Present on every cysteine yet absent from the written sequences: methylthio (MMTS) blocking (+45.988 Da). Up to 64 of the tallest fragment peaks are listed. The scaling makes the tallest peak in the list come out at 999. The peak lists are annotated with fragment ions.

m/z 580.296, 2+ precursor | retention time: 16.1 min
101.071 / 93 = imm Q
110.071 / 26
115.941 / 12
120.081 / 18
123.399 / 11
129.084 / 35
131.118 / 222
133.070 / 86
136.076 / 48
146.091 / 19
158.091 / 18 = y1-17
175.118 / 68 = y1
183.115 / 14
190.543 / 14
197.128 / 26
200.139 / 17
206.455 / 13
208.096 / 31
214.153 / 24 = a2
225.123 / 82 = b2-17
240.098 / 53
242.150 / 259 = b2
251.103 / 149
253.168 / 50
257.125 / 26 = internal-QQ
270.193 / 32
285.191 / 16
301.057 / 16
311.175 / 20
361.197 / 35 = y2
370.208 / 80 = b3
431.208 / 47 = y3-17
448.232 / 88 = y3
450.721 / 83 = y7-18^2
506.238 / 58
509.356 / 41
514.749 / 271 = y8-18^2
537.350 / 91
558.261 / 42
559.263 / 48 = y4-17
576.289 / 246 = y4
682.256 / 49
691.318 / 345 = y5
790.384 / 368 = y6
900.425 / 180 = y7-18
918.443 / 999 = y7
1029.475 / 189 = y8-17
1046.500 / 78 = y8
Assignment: IQQVDQSWR, probability 99%
Modified residues: none; Calculated monoisotopic mass: 1158.5782 Da; Share of listed intensity explained: 75%; Bond coverage: 8 of 8; Protein: Folate receptor alpha (FOLR1, P15328); Residues: 117-125; Precursor neutral mass: 1158.577 Da

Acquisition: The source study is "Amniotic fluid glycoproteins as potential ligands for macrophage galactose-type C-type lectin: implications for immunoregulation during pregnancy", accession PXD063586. Sample species: Homo sapiens. The study tests whether human amniotic fluid glycoproteins bind the macrophage galactose-type C-type lectin (MGL, CLEC10A), a possible immunoregulatory route during pregnancy. Amniotic fluid proteins were isolated by MGL pull-down and by the GalNAc-binding lectins WFL and VVL, and identified by LC-MS/MS. MGL-isolated proteins were also separated by gel into fractions. Sample details: material: amniotic fluid. Digested with trypsin. Instrument for these spectra: Orbitrap Exploris 480.